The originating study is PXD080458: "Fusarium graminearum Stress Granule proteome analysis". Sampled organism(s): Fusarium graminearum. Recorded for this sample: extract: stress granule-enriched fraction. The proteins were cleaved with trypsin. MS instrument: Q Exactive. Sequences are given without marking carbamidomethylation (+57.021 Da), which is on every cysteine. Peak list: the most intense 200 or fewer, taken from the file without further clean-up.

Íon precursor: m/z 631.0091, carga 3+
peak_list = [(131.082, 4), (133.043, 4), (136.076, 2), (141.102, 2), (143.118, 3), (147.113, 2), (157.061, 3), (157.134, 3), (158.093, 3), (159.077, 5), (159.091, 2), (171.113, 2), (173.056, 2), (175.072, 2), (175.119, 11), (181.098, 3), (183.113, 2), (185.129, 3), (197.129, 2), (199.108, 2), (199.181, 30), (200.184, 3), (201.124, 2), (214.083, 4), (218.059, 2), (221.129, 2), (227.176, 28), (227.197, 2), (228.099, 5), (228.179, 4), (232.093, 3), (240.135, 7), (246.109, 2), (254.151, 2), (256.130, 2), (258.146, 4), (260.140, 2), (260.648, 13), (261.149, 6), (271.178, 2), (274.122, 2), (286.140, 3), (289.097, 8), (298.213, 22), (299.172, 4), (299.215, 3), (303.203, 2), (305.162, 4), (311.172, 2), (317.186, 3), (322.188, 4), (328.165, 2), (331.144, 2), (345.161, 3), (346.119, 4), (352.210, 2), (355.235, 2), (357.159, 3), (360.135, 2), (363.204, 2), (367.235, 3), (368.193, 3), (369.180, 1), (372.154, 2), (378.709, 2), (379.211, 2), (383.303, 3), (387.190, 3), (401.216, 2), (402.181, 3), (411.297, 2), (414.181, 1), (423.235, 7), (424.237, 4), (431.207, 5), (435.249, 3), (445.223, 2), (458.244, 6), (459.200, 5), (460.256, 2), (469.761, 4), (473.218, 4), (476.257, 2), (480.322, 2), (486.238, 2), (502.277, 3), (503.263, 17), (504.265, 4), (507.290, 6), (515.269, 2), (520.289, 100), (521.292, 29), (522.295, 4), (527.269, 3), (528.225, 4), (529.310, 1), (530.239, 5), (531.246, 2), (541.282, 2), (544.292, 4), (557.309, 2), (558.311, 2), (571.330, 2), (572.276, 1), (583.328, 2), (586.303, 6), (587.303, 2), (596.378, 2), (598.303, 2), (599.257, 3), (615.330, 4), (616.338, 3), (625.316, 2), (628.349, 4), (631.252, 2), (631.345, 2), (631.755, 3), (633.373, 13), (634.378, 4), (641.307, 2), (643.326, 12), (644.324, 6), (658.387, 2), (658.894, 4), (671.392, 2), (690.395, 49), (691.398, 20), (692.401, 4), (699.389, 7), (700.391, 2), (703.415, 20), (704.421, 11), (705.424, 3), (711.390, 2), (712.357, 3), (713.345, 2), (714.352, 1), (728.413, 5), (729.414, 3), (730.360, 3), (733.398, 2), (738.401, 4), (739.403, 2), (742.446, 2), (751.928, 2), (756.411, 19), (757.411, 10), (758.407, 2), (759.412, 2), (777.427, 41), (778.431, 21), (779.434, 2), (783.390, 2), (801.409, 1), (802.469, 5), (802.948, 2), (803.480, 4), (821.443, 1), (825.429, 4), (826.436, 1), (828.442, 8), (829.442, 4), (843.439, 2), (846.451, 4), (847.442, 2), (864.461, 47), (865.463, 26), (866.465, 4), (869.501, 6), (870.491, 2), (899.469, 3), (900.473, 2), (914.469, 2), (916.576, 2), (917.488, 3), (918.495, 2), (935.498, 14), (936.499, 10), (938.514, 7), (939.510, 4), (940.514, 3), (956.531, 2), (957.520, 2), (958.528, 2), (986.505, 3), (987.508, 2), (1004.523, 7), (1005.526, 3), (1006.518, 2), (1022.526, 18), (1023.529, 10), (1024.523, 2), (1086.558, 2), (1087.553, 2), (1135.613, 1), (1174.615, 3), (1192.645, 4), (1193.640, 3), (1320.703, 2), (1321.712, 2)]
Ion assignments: 175.119 (y1 +R), 322.188 (y2 +F), 423.235 (y3 +T), 520.289 (y4 +P), 260.648 (y4++), 633.373 (y5 +L), 690.395 (y6 +G), 777.427 (y7 +S), 864.461 (y8 +S), 935.498 (y9 +A), 1022.526 (y10 +S), 1135.613 (y11 +L), 1192.645 (y12 +G), 1320.703 (y14 +GA), 227.176 (b2 +IL), 298.213 (b3 +A), 411.297 (b4 +L), 571.330 (b5 +C), 628.349 (b6 +G), 699.389 (b7 +A), 756.411 (b8 +G), 869.501 (b9 +L), 956.531 (b10 +S), 158.093 (y1-NH3), 305.162 (y2-NH3), 502.277 (y4-H2O), 503.263 (y4-NH3), 759.412 (y7-H2O), 846.451 (y8-H2O), 847.442 (y8-NH3), 917.488 (y9-H2O), 1004.523 (y10-H2O), 1174.615 (y12-H2O), 738.401 (b8-H2O), 938.514 (b10-H2O), 199.181 (a2), 383.303 (a4), 671.392 (a7), 728.413 (a8), 131.082 (int SA-CO), 143.118 (int GL-CO), 157.061 (int SS-H2O), 157.134 (int LA-CO), 159.077 (int SA), 171.113 (int GL), 175.072 (int SS), 181.098 (int PT-H2O), 183.113 (int LS-H2O), 185.129 (int LA), 199.108 (int PT), 201.124 (int LS), 214.083 (int SSG-H2O), 218.059 (int CG), 228.099 (int SAS-H2O), 232.093 (int SSG), 240.135 (int GLS-H2O), 246.109 (int SAS), 258.146 (int GLS), 274.122 (int LC), 289.097 (int CGA), 299.172 (int GAGL), 331.144 (int LCG), 345.161 (int ALC), 346.119 (int CGAG), 402.181 (int ALCG), 458.244 (int LALC), 133.043 (imm(C(cam))), 200.184 (a2 M+1), 228.179 (b2 M+1), 261.149 (y4++ M+1), 299.215 (b3 M+1), 424.237 (y3 M+1), 504.265 (y4-NH3 M+1), 521.292 (y4 M+1), 522.295 (y4 M+2), 634.378 (y5 M+1), 691.398 (y6 M+1), 692.401 (y6 M+2), 700.391 (b7 M+1), 729.414 (a8 M+1), 739.403 (b8-H2O M+1), 757.411 (b8 M+1), 778.431 (y7 M+1), 779.434 (y7 M+2), 865.463 (y8 M+1), 866.465 (y8 M+2), 918.495 (y9-H2O M+1), 936.499 (y9 M+1), 939.510 (b10-H2O M+1), 940.514 (b10-H2O M+2), 1005.526 (y10-H2O M+1), 1023.529 (y10 M+1), 1193.640 (y12 M+1), 1321.712 (y14 M+1)
Possible identities:
#1 ILALCGAGLSASSGLPTFR 99%
Chemical formula: C83H139N23O25S; Monoisotopic mass: 1890.0033 Da; Error: +1.1 ppm; Precursor neutral mass: 1890.005 Da; Residues the ladder does not order: none